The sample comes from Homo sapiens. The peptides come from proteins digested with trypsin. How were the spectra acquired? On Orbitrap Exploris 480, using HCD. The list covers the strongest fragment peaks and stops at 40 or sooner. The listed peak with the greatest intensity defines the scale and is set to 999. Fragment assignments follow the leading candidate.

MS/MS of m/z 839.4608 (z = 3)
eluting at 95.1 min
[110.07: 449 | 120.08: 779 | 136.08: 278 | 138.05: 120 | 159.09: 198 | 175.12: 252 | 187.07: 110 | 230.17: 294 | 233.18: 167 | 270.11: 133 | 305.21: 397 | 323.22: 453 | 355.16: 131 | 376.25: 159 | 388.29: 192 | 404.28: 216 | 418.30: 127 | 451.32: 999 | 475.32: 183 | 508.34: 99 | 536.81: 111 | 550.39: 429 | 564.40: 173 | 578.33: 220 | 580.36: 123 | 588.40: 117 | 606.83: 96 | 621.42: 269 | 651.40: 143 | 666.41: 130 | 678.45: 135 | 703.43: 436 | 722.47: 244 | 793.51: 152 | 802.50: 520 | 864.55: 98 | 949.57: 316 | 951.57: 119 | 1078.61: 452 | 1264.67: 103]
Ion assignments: y1 +K[TMTpro] 451.32 | y2 +V 550.39 | y3 +A 621.42 | y4 +T 722.47 | y5 +A 793.51 | y6 +A 864.55 | y7 +S 951.57 | b1 +[TMTpro]-A 376.25 | b2 +V 475.32 | b3 +L 588.40 | b4 +D 703.43 | b5 +V 802.50 | b6 +F 949.57 | b7 +E 1078.61 | b9 +EG 1264.67 | int EG 187.07 | immonium F 120.08 | cleaved tag 305.21
Top candidate: [TMTpro]-AVLDVFEEGTEASAATAVK[TMTpro] 99%
Modified residues: a TMTpro tag on the N-terminus and a TMTpro tag on K19
Matched intensity: 58%
Bond coverage: 15 of 18
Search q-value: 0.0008
From protein: Alpha-1-antichymotrypsin (SERPINA3, P01011)
Protein positions: 361-379
Species: Homo sapiens
Stretches of unproven order: E8-G9, T10-A12